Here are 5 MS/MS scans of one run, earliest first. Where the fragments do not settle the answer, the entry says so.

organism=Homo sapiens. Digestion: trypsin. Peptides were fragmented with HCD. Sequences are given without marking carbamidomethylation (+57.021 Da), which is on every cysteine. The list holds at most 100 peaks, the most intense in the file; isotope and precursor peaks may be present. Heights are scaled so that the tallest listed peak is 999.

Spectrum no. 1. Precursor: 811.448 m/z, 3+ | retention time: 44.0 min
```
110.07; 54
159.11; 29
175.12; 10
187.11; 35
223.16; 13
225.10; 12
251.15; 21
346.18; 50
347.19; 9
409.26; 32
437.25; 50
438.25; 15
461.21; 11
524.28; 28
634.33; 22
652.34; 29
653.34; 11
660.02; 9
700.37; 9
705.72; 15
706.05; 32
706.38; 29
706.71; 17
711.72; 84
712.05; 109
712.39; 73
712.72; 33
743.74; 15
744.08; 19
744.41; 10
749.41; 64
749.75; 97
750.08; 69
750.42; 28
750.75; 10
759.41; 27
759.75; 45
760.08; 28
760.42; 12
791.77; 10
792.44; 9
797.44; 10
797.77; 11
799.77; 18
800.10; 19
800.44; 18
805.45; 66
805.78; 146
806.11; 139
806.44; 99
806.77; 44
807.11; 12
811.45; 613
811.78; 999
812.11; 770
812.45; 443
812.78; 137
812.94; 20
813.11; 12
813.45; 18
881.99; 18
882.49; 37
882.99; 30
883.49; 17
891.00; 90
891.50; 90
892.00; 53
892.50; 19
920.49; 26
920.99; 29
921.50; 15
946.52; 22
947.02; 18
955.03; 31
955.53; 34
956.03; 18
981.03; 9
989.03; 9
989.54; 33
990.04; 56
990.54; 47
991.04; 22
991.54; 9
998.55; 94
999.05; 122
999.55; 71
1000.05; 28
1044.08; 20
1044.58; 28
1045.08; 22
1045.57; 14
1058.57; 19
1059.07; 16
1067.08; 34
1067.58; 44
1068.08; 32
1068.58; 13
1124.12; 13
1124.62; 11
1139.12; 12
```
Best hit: SVLHSQPIVSIRVWGVGRDNGR
Estimated confidence: probable
Peaks accounted for: y1 175.12 | y3 346.18 | y4 461.21 | y16++ 891.00 | y17++ 955.03 | y18++ 998.55 | y19++ 1067.08 | y19+++ 711.72 | y20+++ 749.41 | b2 187.11 | b4 437.25 | b5 524.28 | b6 652.34 | b19++ 1044.08 | y16-H2O++ 881.99 | y16-NH3++ 882.49 | y17-NH3++ 946.52 | y18-H2O++ 989.54 | y18-NH3++ 990.04 | y19-NH3++ 1058.57 | b6-H2O 634.33 | a2 159.11 | a4 409.26 | prec-H2O+++ 805.45 | prec-NH3+++ 805.78 | prec+++ 811.45 | internal LH-CO 223.16 | internal HS 225.10 | internal LH 251.15 | Imm-H 110.07 | y3 isotope 347.19 | b4 isotope 438.25 | b6 isotope 653.34 | y19+++ isotope 712.05 | y19+++ 2nd isotope 712.39 | y19+++ 3rd isotope 712.72 | y20+++ isotope 749.75 | y20+++ 2nd isotope 750.08 | y20+++ 3rd isotope 750.42 | prec-NH3+++ isotope 806.11 | prec-NH3+++ 2nd isotope 806.44 | prec-NH3+++ 3rd isotope 806.77 | prec+++ isotope 811.78 | prec+++ 2nd isotope 812.11 | prec+++ 3rd isotope 812.45 | y16-NH3++ isotope 882.99 | y16-NH3++ 2nd isotope 883.49 | y16++ isotope 891.50 | y16++ 2nd isotope 892.00 | y16++ 3rd isotope 892.50 | y17-NH3++ isotope 947.02 | y17++ isotope 955.53 | y17++ 2nd isotope 956.03 | y18-NH3++ isotope 990.54 | y18-NH3++ 2nd isotope 991.04 | y18-NH3++ 3rd isotope 991.54 | y18++ isotope 999.05 | y18++ 2nd isotope 999.55 | y18++ 3rd isotope 1000.05 | b19++ isotope 1044.58 | b19++ 2nd isotope 1045.08 | b19++ 3rd isotope 1045.57 | y19-NH3++ isotope 1059.07 | y19++ isotope 1067.58 | y19++ 2nd isotope 1068.08 | y19++ 3rd isotope 1068.58

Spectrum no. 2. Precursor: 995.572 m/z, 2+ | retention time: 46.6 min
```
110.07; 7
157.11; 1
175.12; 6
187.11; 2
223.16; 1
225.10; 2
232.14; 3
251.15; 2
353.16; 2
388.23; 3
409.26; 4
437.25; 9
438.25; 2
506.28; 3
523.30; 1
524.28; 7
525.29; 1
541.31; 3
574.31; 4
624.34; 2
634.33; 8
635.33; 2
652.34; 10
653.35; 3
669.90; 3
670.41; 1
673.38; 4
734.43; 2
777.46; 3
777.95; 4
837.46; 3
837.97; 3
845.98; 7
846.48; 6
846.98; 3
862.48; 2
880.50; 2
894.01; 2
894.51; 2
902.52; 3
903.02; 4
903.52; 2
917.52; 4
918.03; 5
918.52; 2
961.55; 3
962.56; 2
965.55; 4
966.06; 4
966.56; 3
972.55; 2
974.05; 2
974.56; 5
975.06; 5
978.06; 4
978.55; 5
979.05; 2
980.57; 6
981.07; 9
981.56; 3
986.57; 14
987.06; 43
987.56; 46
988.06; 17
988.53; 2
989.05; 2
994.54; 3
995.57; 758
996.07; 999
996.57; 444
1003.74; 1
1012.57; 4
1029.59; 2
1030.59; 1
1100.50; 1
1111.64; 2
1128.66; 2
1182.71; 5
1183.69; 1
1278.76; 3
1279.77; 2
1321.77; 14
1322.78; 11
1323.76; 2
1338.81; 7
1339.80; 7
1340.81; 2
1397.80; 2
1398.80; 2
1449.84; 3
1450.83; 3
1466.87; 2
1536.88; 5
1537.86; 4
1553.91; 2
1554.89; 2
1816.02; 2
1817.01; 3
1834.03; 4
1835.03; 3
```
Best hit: SVLHSQPIVSIRVWGVGR
Estimated confidence: confident
Peaks accounted for: y1 175.12 | y2 232.14 | y4 388.23 | y5 574.31 | y6 673.38 | y9 1029.59 | y10 1128.66 | y12 1338.81 | y12++ 669.90 | y13 1466.87 | y14 1553.91 | y14++ 777.46 | y15++ 845.98 | y16++ 902.52 | b2 187.11 | b4 437.25 | b5 524.28 | b6 652.34 | b8 862.48 | b9 961.55 | b17 1816.02 | y1-H2O 157.11 | y9-NH3 1012.57 | y10-NH3 1111.64 | y12-NH3 1321.77 | y13-NH3 1449.84 | y14-NH3 1536.88 | y15-NH3++ 837.46 | y16-NH3++ 894.01 | b5-H2O 506.28 | b6-H2O 634.33 | a4 409.26 | a6 624.34 | prec-H2O++ 986.57 | prec-NH3++ 987.06 | prec++ 995.57 | internal LH-CO 223.16 | internal HS 225.10 | internal LH 251.15 | internal HSQ 353.16 | Imm-H 110.07 | b4 isotope 438.25 | b5 isotope 525.29 | b6-H2O isotope 635.33 | b6 isotope 653.35 | y12++ isotope 670.41 | y14++ isotope 777.95 | y15-NH3++ isotope 837.97 | y15++ isotope 846.48 | y15++ 2nd isotope 846.98 | y16-NH3++ isotope 894.51 | y16++ isotope 903.02 | y16++ 2nd isotope 903.52 | b9 isotope 962.56 | prec-NH3++ isotope 987.56 | prec-NH3++ 2nd isotope 988.06 | prec++ isotope 996.07 | prec++ 2nd isotope 996.57 | y12-NH3 isotope 1322.78 | y13-NH3 isotope 1450.83 | b17 isotope 1817.01

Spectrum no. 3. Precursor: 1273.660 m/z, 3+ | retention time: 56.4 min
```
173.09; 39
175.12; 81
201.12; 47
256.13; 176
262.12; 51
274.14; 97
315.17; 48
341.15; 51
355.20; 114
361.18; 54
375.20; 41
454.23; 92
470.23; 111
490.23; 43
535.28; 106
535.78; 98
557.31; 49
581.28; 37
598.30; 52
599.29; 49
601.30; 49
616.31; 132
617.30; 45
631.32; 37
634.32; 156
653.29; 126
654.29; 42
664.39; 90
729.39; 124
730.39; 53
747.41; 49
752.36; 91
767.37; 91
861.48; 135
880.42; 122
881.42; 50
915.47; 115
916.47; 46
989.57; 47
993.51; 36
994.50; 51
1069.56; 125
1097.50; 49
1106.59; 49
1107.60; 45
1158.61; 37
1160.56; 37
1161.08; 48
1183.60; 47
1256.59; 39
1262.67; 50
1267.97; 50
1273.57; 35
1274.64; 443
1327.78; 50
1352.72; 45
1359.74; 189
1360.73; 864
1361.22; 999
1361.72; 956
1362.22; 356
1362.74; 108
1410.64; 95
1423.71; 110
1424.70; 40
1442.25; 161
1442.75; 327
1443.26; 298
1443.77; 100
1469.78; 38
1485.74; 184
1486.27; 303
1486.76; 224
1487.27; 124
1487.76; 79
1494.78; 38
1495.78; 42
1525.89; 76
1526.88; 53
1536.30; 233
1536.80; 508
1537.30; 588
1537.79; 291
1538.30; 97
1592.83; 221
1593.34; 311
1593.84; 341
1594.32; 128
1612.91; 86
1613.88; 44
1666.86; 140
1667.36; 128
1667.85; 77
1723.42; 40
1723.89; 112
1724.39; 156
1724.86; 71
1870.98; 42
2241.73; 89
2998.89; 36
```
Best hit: TATVNFITSYPGSSYIFVQ[Deamidated]ESPTPQIKPEYLALR
Estimated confidence: possible
Could also be: TATVNFITSYPGSSYIFVQESPTPQIKPEYLALR picked at isotope +1 (possible)
The 1 Da shift has two readings: isotope or deamidation.
Peaks accounted for (best match): y1 175.12 | y7 861.48 | y8 989.57 | y11 1327.78 | y11++ 664.39 | y13 1525.89 | y14 1612.91 | y16 1870.98 | y25++ 1442.75 | y26++ 1486.27 | y27++ 1536.80 | y29++ 1666.86 | y30++ 1723.89 | b2 173.09 | b3 274.14 | b6 634.32 | b7 747.41 | y19-H2O++ 1106.59 | y24-NH3++ 1352.72 | b3-H2O 256.13 | b4-H2O 355.20 | b5-NH3 470.23 | b6-H2O 616.31 | b6-NH3 617.30 | b7-H2O 729.39 | b7-NH3 730.39 | prec-NH3+++ 1267.97 | internal TVN 315.17 | internal NFI 375.20 | y25++ isotope 1443.26 | y25++ 2nd isotope 1443.77 | y27++ isotope 1537.30 | y27++ 2nd isotope 1537.79 | y27++ 3rd isotope 1538.30 | y29++ isotope 1667.36 | y30++ isotope 1724.39

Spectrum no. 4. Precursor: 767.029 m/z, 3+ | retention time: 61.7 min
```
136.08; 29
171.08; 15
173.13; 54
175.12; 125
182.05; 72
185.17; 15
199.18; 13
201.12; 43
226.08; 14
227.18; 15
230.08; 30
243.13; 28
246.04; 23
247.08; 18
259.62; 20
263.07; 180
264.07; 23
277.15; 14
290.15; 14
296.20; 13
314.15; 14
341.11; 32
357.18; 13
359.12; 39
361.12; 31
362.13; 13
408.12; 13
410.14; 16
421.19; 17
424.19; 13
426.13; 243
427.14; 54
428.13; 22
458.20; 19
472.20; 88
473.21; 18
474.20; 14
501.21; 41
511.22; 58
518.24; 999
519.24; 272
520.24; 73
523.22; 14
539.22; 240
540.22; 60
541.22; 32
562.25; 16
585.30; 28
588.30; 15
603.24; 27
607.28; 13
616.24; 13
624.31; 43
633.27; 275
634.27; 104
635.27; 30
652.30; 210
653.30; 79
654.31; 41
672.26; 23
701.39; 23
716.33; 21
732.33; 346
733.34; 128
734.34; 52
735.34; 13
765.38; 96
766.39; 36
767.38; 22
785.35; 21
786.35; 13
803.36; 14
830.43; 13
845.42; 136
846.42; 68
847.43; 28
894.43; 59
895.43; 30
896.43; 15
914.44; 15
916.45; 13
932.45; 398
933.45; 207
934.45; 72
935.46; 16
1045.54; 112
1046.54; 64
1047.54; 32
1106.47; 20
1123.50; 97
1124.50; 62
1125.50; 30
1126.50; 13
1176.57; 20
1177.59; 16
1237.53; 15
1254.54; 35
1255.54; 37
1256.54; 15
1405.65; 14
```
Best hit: DM[Oxidation]YLILENDMLSLVDPMDR
Estimated confidence: confident
Peaks accounted for: y1 175.12 | y2 290.15 | y3 421.19 | y4 518.24 | y4++ 259.62 | y5 633.27 | y6 732.33 | y7 845.42 | y8 932.45 | y9 1045.54 | y10 1176.57 | y12 1405.65 | b2 263.07 | b3 426.13 | b4 539.22 | b5 652.30 | b6 765.38 | b7 894.43 | b9 1123.50 | b10 1254.54 | y4-NH3 501.21 | y5-NH3 616.24 | y8-H2O 914.44 | b3-CH4SO 362.13 | b3-H2O 408.12 | b5-CH4SO 588.30 | b6-CH4SO 701.39 | b7-CH4SO 830.43 | b9-NH3 1106.47 | a4 511.22 | a5 624.31 | internal LS-CO 173.13 | internal LI-CO 199.18 | internal LS 201.12 | internal LI 227.18 | internal ND 230.08 | internal LE 243.13 | internal DM 247.08 | internal YL 277.15 | internal END-H2O 341.11 | internal LEN 357.18 | internal END 359.12 | internal NDM 361.12 | internal M[Oxidation]YL 424.19 | internal LEND 472.20 | internal NDML 474.20 | Imm-Y 136.08 | b2 isotope 264.07 | b3 isotope 427.14 | internal LEND isotope 473.21 | y4 isotope 519.24 | b4 isotope 540.22 | b4 2nd isotope 541.22 | y5 isotope 634.27 | b5 isotope 653.30 | b5 2nd isotope 654.31 | y6 isotope 733.34 | y6 2nd isotope 734.34 | y6 3rd isotope 735.34 | b6 isotope 766.39 | y7 isotope 846.42 | y7 2nd isotope 847.43 | b7 isotope 895.43 | b7 2nd isotope 896.43 | y8 isotope 933.45 | y8 2nd isotope 934.45 | y8 3rd isotope 935.46 | y9 isotope 1046.54 | y9 2nd isotope 1047.54 | b9 isotope 1124.50 | b10 isotope 1255.54

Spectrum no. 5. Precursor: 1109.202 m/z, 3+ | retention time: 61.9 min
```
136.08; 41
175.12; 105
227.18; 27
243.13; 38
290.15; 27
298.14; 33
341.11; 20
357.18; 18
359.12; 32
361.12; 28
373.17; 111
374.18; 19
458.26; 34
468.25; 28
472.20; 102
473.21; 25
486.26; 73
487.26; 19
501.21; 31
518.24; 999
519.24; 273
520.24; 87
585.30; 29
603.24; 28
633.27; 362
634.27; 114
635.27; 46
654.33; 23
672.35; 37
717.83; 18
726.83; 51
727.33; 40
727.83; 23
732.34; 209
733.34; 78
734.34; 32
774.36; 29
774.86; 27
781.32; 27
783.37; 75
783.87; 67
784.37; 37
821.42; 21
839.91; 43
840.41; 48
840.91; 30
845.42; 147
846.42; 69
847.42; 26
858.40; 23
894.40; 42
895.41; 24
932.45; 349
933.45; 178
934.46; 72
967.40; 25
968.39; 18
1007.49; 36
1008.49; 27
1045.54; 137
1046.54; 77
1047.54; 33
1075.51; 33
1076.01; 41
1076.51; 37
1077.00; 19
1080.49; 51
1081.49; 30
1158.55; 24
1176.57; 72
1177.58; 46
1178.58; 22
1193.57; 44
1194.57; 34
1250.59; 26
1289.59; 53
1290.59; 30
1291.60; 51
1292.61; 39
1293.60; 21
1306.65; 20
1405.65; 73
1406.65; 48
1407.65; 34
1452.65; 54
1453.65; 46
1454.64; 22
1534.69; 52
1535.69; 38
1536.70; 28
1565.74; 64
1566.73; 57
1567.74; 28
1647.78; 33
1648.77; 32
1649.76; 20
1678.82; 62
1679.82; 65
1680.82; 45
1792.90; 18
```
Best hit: DTVGIWGEGKDMYLILENDMLSLVDPMDR
Estimated confidence: confident
Peaks accounted for: y1 175.12 | y2 290.15 | y4 518.24 | y5 633.27 | y6 732.34 | y7 845.42 | y8 932.45 | y9 1045.54 | y10 1176.57 | y11 1291.60 | y12 1405.65 | y13 1534.69 | y14 1647.78 | b4 373.17 | b5 486.26 | b8 858.40 | b11 1158.55 | b12 1289.59 | b13 1452.65 | b13++ 726.83 | b14 1565.74 | b14++ 783.37 | b15 1678.82 | b15++ 839.91 | b19++ 1075.51 | y4-NH3 501.21 | b3-H2O 298.14 | b5-H2O 468.25 | b6-H2O 654.33 | b13-H2O++ 717.83 | b14-H2O++ 774.36 | a5 458.26 | internal LI 227.18 | internal LE 243.13 | internal END-H2O 341.11 | internal LEN 357.18 | internal END 359.12 | internal NDM 361.12 | internal LEND 472.20 | Imm-Y 136.08 | b4 isotope 374.18 | internal LEND isotope 473.21 | y4 isotope 519.24 | y5 isotope 634.27 | y5 2nd isotope 635.27 | b13++ isotope 727.33 | b13++ 2nd isotope 727.83 | y6 isotope 733.34 | y6 2nd isotope 734.34 | b14-H2O++ isotope 774.86 | b14++ isotope 783.87 | b14++ 2nd isotope 784.37 | b15++ isotope 840.41 | b15++ 2nd isotope 840.91 | y7 isotope 846.42 | y7 2nd isotope 847.42 | y8 isotope 933.45 | y8 2nd isotope 934.46 | y9 isotope 1046.54 | y9 2nd isotope 1047.54 | b19++ isotope 1076.01 | b19++ 2nd isotope 1076.51 | y10 isotope 1177.58 | y10 2nd isotope 1178.58 | b12 isotope 1290.59 | y11 isotope 1292.61 | y11 2nd isotope 1293.60 | y12 isotope 1406.65 | y12 2nd isotope 1407.65 | b13 isotope 1453.65 | y13 isotope 1535.69 | y13 2nd isotope 1536.70 | b14 isotope 1566.73 | b14 2nd isotope 1567.74 | y14 isotope 1648.77 | b15 isotope 1679.82 | b15 2nd isotope 1680.82